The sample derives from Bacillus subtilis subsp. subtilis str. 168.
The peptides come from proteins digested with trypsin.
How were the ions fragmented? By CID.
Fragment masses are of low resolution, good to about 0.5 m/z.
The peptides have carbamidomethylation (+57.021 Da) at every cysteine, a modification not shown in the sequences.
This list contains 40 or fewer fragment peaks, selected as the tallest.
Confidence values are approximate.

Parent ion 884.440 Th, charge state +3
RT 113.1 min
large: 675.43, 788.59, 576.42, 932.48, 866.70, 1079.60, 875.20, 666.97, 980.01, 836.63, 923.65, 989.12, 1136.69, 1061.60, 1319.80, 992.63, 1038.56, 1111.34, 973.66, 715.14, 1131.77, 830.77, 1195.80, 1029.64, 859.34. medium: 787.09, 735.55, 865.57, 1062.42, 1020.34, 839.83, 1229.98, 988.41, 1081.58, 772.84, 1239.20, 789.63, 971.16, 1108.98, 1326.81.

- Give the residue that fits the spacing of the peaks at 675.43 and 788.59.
  Spacing 113.16 -> leucine or isoleucine (L/I), residue mass 113.08.

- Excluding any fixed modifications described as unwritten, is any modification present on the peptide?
  None to report.

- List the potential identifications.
  ETTVVWDKDTGSPVYNAIVWQSR
Probability: 99%
Other possibilities: none in contention

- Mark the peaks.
  576.42 -> y4; 666.97 -> y11^2; 675.43 -> y5; 788.59 -> y6; 839.83 -> b15^2; 932.48 -> b17^2; 973.66 -> y8; 989.12 -> b18^2; 1038.56 -> b19^2; 1061.60 -> y18^2; 1111.34 -> y19^2; 1131.77 -> b20^2; 1136.69 -> y9; 1195.80 -> b21^2; 1239.20 -> b22^2; 1319.80 -> b12

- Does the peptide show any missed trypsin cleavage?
  1; cleavage was missed after K8.

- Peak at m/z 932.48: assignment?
  m/z 932.48 is assigned as b17^2, that is, the first 17 residues (ETTVVWDKDTGSPVYNA), charge 2+.

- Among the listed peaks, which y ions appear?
  y4, y5, y6, y8, y9, y11, y18 and y19.

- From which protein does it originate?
  Glycerol kinase (glpK, P18157), residues 83 to 105.